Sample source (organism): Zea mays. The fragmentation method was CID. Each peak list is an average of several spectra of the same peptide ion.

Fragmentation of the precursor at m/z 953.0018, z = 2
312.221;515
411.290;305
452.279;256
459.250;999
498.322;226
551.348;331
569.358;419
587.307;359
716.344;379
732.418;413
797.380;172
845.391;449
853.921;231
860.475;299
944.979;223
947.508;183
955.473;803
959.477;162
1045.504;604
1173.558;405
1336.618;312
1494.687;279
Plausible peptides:
* VVLVSAYQSLEEQPTNK	0.99
Calculated mass: 1903.9891 Da | Matched intensity: 83% | Backbone bonds with an ion: 12 of 16 | Stretches of unproven order: P14-K17
Ion assignments: 312.221 = b3, 411.290 = b4, 459.250 = y4, 498.322 = b5, 551.348 = b6-H2O, 569.358 = b6, 587.307 = y5, 716.344 = y6, 732.418 = b7, 797.380 = y14++, 845.391 = y7, 853.921 = y15++, 860.475 = b8, 947.508 = b9, 1045.504 = y9, 1173.558 = y10, 1336.618 = y11, 1494.687 = y13